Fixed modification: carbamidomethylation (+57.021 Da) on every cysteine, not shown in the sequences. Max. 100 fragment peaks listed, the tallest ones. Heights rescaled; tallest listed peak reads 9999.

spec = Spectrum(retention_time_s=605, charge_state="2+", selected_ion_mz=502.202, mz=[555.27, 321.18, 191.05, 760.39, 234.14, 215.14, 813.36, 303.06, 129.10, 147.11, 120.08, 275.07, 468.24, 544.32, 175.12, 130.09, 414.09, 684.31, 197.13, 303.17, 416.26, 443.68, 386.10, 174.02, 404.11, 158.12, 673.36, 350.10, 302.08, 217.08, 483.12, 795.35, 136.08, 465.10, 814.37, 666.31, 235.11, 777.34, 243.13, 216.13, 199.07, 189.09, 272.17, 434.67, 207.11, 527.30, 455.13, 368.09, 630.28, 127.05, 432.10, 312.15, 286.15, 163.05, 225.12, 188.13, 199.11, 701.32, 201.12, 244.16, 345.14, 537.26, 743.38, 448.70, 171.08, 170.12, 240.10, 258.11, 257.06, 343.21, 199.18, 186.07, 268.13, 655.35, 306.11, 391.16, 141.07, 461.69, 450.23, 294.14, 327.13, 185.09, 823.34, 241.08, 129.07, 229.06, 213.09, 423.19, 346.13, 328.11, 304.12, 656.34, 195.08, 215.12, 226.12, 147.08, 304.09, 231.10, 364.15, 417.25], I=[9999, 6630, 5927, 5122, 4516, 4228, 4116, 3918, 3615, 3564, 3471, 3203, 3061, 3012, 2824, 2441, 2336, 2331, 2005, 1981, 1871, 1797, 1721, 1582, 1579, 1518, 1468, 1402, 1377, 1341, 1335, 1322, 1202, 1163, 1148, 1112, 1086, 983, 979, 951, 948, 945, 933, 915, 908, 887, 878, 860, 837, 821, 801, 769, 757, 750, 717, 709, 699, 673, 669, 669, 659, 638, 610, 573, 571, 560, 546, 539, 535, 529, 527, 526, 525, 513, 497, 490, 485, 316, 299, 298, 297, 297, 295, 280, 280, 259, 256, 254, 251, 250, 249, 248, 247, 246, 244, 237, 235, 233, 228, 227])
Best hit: [+43.0058]-M[+15.9949]EESFSSK
Confidence: 99%
Other candidates: none in contention
Modified residues: carbamylation on the N-terminus and oxidation on M1; Elemental formula: C40H62N10O18S; Backbone bonds with an ion: 7 of 7; From protein: Lamina-associated polypeptide 2, isoforms beta/gamma (TMPO, P42167); Neutral mass: 1002.389 Da; Stretches of unproven order: none
Fragment annotation: 147.11 (y_1), 234.14 (y_2), 321.18 (y_3), 468.24 (y_4), 555.27 (y_5), 684.31 (y_6), 813.36 (y_7), 191.05 (b_1), 129.10 (y_1-H2O), 130.09 (y_1-NH3), 216.13 (y_2-H2O), 450.23 (y_4-H2O), 537.26 (y_5-H2O), 666.31 (y_6-H2O), 795.35 (y_7-H2O), 302.08 (b_2-H2O), 163.05 (a_1), 364.15 (int(ESF)), 120.08 (immonium F)

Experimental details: In terms of species, the sample is from Homo sapiens. The sample: run type: fraction series; strain: HEK293; material: cells; dose: 1 mg peptide; fraction: 01. Peptides were generated by digestion with trypsin. The spectra were recorded with HCD fragmentation.